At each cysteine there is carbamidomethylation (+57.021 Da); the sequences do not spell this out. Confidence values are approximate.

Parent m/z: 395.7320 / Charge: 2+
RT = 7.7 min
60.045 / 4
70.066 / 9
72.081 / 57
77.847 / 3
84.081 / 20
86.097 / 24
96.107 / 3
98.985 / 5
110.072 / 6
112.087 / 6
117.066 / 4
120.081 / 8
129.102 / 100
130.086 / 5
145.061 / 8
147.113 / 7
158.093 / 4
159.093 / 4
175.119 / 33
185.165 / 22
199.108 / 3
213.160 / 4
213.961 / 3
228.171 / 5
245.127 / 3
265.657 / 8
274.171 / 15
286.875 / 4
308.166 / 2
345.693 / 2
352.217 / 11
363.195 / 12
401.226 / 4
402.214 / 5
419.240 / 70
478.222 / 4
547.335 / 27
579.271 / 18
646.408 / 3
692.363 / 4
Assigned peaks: 175.119: y1, 419.240: y3, 547.335: y4, 274.171: y4^2+, 646.408: y5, 352.217: y6^2+, 145.061: b2, 158.093: y1-17, 402.214: y3-17, 265.657: y4-17^2+, 60.045: a1, 117.066: a2, 228.171: internal VK, 245.127: internal PF, 70.066: immonium P, 72.081: immonium V, 84.081: immonium K-17, 112.087: immonium R-17, 120.081: immonium F
Proposed peptide: SGVKPFR
Certainty: 0.95
Modified residues: none
Precursor error: -0.3 ppm
Bond coverage: 5 of 6
Protein: Fatty acid synthase subunit beta (ASPBRDRAFT_194025, A0A1L9UV02)
Location: 2011-2017
Protein's organism: Aspergillus brasiliensis
Precursor neutral mass: 789.449 Da
Order not fixed by the main ion series: P5-F6

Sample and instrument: The biological material was derived from Aspergillus brasiliensis CBS 101740. Digestion enzyme: trypsin. The instrument used was Q Exactive HF.